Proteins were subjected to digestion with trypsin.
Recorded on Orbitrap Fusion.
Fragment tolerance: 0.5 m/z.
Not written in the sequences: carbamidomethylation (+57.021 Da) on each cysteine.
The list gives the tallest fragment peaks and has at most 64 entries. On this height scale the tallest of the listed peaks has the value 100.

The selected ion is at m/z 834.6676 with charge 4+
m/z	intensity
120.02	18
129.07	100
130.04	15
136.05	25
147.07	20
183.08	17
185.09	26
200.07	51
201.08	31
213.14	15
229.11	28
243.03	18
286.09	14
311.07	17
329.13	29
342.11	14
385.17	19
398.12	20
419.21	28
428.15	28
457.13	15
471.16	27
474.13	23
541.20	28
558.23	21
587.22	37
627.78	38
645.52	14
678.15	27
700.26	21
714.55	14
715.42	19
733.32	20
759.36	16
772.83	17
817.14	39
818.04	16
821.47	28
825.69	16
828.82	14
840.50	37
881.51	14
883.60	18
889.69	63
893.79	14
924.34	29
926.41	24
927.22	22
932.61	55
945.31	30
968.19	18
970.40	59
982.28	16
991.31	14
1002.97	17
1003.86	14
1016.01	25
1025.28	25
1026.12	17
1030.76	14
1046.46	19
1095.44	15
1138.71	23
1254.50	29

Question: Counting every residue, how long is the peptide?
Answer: Residues: 30.

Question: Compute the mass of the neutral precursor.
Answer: Evaluating 4 × (m/z − 1.00728) gives 3334.641 Da.

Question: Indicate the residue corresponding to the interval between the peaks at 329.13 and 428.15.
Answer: Measured gap 99.02 versus residue mass 99.07: a match to valine (V).

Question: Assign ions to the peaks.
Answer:
y1 +K: 147.07
y4 +NNV: 474.13
y5 +I: 587.22
y6 +L: 700.26
y7^2+ +H: 419.21
y8 +S: 924.34
y16^2+: 893.79
y17^3+ +F: 645.52
y20^2+ +NID: 1138.71
y22^3+ +GE: 821.47
y23^3+ +G: 840.50
y24^3+ +F: 889.69
y25^3+ +E: 932.61
y26^3+ +I: 970.40
b2 +AK: 200.07
b3 +E: 329.13
b4 +V: 428.15
b5 +I: 541.20
y1-H2O: 129.07
y3-H2O: 342.11
y4-NH3: 457.13
y18-H2O^2+: 1016.01
b3-H2O: 311.07
b17-H2O^2+: 945.31
F immonium: 120.02
Y immonium: 136.05

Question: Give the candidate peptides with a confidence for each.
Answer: AKEVIEFGGENIDFDKDGYNGLSHLINNVK
Probability correct: 99%
Could also be: nothing close

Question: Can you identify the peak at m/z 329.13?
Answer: m/z 329.13 corresponds to b3, i.e. the first 3 residues (AKE), charge 1+.